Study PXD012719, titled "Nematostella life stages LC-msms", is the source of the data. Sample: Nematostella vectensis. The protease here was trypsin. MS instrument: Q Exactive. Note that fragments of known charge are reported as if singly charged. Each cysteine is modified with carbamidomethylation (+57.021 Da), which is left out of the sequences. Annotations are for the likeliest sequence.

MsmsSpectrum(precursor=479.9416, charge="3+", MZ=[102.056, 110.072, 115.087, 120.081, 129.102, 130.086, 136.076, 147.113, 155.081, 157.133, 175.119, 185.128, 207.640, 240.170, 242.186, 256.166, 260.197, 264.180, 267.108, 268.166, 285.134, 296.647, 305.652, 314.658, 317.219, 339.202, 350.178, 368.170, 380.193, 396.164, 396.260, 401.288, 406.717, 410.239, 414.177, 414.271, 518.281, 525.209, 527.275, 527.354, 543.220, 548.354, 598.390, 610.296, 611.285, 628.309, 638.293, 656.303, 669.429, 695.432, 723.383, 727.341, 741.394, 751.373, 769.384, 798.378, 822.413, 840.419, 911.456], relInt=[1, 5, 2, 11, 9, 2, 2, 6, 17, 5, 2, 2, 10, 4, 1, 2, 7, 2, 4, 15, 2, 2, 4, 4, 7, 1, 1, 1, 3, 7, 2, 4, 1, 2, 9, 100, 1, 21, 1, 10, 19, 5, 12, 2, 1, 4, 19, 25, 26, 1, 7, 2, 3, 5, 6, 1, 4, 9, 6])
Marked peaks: a1 = 102.056, imm(H) = 110.072, imm(F) = 120.081, y1-H2O = 129.102, y1-NH3 = 130.086, y1 = 147.113, internal PG = 155.081, internal IA-CO = 157.133, internal IA = 185.128, y4^2+ = 207.640, y2-H2O = 242.186, internal IAA = 256.166, y2 = 260.197, y5^2+ = 264.180, internal HE = 267.108, internal IPG = 268.166, internal FH = 285.134, y3 = 317.219, internal AIPG = 339.202, internal HEL = 380.193, b3-H2O = 396.164, y4-H2O = 396.260, b3 = 414.177, y4 = 414.271, b4-H2O = 525.209, y5 = 527.354, b4 = 543.220, y6 = 598.390, a5 = 628.309, b5-H2O = 638.293, b5 = 656.303, y7 = 669.429, a6 = 741.394, b6-H2O = 751.373, b6 = 769.384, b7-H2O = 822.413, b7 = 840.419, b8 = 911.456
Shortlist:
#1 EFHELIAAIPGIK	confident
Modifications: none | Molecular formula: C68H108N16O18 | Calculated mass: 1436.8028 Da | Explained intensity: 88% | Backbone bonds with an ion: 10 of 12 | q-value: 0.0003 | Observed mass: 1436.803 Da | Order taken from the database: E1-H3